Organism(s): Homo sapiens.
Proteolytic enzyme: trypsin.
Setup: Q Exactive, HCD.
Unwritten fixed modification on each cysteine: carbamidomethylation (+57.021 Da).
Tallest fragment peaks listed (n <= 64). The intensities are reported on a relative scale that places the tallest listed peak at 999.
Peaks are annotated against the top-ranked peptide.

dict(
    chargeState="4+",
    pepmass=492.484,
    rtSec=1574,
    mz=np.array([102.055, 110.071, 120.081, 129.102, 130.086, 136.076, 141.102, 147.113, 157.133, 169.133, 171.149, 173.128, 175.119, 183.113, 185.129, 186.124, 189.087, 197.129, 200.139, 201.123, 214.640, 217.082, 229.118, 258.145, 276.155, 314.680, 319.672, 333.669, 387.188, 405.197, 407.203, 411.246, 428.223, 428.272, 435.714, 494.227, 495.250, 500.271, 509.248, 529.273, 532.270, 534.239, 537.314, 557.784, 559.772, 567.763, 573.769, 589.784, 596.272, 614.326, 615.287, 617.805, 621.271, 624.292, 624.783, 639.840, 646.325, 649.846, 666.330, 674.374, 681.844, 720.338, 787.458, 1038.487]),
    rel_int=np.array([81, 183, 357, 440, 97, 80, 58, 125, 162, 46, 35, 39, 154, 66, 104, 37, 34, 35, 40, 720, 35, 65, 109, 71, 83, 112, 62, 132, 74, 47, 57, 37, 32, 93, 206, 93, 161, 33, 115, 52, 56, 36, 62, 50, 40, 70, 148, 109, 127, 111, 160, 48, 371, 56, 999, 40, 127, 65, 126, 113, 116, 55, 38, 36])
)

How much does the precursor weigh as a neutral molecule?
In daltons, 1965.907, from (m/z − 1.00728) × 4.

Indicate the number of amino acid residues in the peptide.
Length: 17 residues.

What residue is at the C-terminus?
Lysine, K.

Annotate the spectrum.
- y1-H2O, 129.102
- y5, 621.271
- imm. F, 120.081
- b8^2, 435.714
- imm. H, 110.071
- b11-H2O^2, 615.287
- b10^2, 573.769
- b6^2, 333.669
- b6, 666.330
- y1, 147.113
- b9^2, 509.248
- y1-NH3, 130.086
- y2, 276.155
- imm. E, 102.055
- y3-H2O, 387.188
- y2-H2O, 258.145
- b7^2, 407.203
- b11^2, 624.292
- y6, 720.338
- b5, 529.273
- y3, 405.197
- y4, 534.239
- b4, 428.223

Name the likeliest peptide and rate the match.
RAAETHFGFETVSEEEK
Probability: 99%